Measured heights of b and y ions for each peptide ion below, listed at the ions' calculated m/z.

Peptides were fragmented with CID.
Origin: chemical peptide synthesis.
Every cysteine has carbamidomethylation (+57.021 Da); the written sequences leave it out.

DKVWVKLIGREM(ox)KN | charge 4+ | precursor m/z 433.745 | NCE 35
131.0815 2 y2 2+
133.0608 25 y1
172.1024 1 b3 2+
244.1292 54 b2
252.8183 3 b6 3+
261.1557 5 y2
265.1421 1 b4 2+
269.1205 6 y4 2+
326.1797 114 y8 3+
328.2076 5 b8 3+
343.1976 69 b3
368.8780 88 y9 3+
375.6818 214 y6 2+
399.2485 14 b10 3+
408.1911 44 y3
432.2238 2 y7 2+
435.2658 2 b7 2+
442.2627 74 b11 3+
463.9272 222 y11 3+
488.7658 484 y8 2+
491.2745 287 b12 3+
491.8078 287 b8 2+
496.9500 999 y12 3+
520.3186 9 b9 2+
529.2769 80 b4
533.9728 292 b13 3+
537.2337 25 y4
552.8134 149 y9 2+
598.3691 4 b10 2+
602.3475 115 y10 2+
628.3453 116 b5
693.3348 1 y5
695.3872 37 y11 2+
736.4081 8 b12 2+
744.9214 3 y12 2+
750.3563 17 y6
756.4403 32 b6
800.4556 1 b13 2+
863.4404 11 y7
869.5244 3 b7

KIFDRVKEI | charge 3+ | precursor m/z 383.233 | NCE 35
132.1019 26 y1
195.1234 3 y3 2+
195.1310 3 b3 2+
242.1863 7 b2
261.1445 14 y2
322.7081 182 y5 2+
330.6950 9 b5 2+
380.2216 2 y6 2+
380.2292 2 b6 2+
389.2395 8 y3
389.2547 8 b3
444.2767 120 b7 2+
453.7558 356 y7 2+
488.3079 24 y4
504.2816 26 b4
510.2979 999 y8 2+
644.4090 4 y5
660.3828 1 b5
759.4359 35 y6
759.4512 35 b6
887.5461 1 b7
906.5043 11 y7

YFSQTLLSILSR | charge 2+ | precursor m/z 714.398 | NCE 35
262.1510 183 y2
311.1390 221 b2
344.7213 6 y6 2+
375.2350 298 y3
398.1711 67 b3
488.3191 318 y4
515.8164 13 y9 2+
526.2296 87 b4
559.3324 123 y10 2+
575.3511 999 y5
627.2773 149 b5
632.8666 44 y11 2+
688.4352 937 y6
740.3614 256 b6
801.5193 441 y7
853.4454 295 b7
902.5670 475 y8
940.4775 78 b8
1030.6255 155 y9
1053.5615 93 b9
1117.6576 864 y10
1166.6456 143 b10
1253.6776 31 b11
1264.7260 23 y11

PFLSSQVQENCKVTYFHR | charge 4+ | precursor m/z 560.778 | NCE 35
175.1190 25 y1
208.1080 2 y4 3+
230.1268 30 y3 2+
245.1284 112 b2
311.6584 43 y4 2+
312.1779 59 y2
317.5117 11 y7 3+
358.2125 72 b3
362.1823 63 y5 2+
408.8696 21 y9 3+
411.7165 33 y6 2+
445.2445 78 b4
459.2463 208 y3
475.7640 48 y7 2+
494.5700 231 y11 3+
527.5928 370 y12 3+
532.2766 300 b5
555.7793 60 y8 2+
570.2790 27 y13 3+
599.2897 97 y14 3+
612.8008 271 y9 2+
622.3096 233 y4
628.3004 194 y15 3+
660.3351 485 b6
665.9950 428 y16 3+
677.3221 721 y10 2+
689.3315 65 b17 3+
709.8403 134 b12 2+
715.0178 124 y17 3+
723.3573 256 y5
741.3513 999 y11 2+
759.3745 213 b13 2+
759.4036 213 b7
790.8856 431 y12 2+
809.8983 35 b14 2+
822.4257 33 y6
854.9149 19 y13 2+
887.4622 37 b8
891.4300 24 b15 2+
898.4308 50 y14 2+
950.5207 7 y7
964.9642 13 b16 2+
998.4889 5 y16 2+
1016.5048 13 b9
1033.4937 1 b17 2+
1130.5476 3 b10
1224.5942 2 y9
1290.5784 3 b11

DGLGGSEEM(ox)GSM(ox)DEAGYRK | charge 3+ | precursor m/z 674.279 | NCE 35
262.1530 3 y4 2+
286.1397 134 b3
297.6715 24 y5 2+
303.2139 3 y2
343.1612 104 b4
362.1928 28 y6 2+
400.1827 48 b5
466.2773 32 y3
487.2147 32 b6
493.2240 18 y8 2+
523.2987 31 y4
536.7401 37 y9 2+
565.2507 94 y10 2+
594.3358 34 y5
616.2573 41 b7
638.7684 96 y11 2+
703.2897 202 y12 2+
723.3784 35 y6
745.2999 19 b8
767.8110 310 y13 2+
811.3271 435 y14 2+
838.4053 23 y7
839.8378 999 y15 2+
892.3353 17 b9
924.8906 53 y17 2+
937.8620 40 b18 2+
949.3568 23 b10
953.4013 20 y18 2+
985.4407 4 y8
1036.3888 4 b11
1072.4728 22 y9
1129.4943 9 y10
1405.5723 1 y12
1427.4938 1 b14